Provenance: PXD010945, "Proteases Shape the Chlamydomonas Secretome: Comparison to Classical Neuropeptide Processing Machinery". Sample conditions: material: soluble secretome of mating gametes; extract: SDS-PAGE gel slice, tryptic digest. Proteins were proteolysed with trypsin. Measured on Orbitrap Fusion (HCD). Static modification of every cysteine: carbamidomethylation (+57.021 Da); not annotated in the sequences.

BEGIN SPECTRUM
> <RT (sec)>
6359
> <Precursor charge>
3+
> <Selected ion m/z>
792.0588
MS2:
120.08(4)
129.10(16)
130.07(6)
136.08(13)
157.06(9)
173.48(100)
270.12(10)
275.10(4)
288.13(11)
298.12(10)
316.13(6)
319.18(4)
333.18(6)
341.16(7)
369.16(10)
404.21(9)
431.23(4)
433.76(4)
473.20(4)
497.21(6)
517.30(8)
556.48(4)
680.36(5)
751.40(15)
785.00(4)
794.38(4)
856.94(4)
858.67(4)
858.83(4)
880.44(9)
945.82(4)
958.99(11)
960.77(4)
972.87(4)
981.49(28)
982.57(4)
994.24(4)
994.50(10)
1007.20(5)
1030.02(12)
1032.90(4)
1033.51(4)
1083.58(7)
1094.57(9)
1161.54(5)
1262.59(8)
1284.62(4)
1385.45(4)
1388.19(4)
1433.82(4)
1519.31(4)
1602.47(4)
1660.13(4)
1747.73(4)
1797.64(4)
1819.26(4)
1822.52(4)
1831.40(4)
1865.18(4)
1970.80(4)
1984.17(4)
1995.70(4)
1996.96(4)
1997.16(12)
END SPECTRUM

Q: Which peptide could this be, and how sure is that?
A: EWAAGFKPEYTITEAYLAADK
Conf.: 99%

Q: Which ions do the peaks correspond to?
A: y3 = 333.18 | y4 = 404.21 | y5 = 517.30 | y6 = 680.36 | y7 = 751.40 | y8 = 880.44 | y9 = 981.49 | y10 = 1094.57 | y15²⁺ = 856.94 | y17²⁺ = 958.99 | y18²⁺ = 994.50 | y19²⁺ = 1030.02 | b2 = 316.13 | y1-H2O = 129.10 | b2-H2O = 298.12 | b3-H2O = 369.16 | b5-H2O = 497.21 | b10-H2O = 1161.54 | b11-H2O = 1262.59 | a2 = 288.13 | Imm-F = 120.08 | Imm-Y = 136.08

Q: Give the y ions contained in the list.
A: y3, y4, y5, y6, y7, y8, y9, y10, y15, y17, y18 and y19.

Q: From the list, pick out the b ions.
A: b2.

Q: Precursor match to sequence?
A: Since the calculated m/z is 792.0582, the error works out to +0.7 ppm.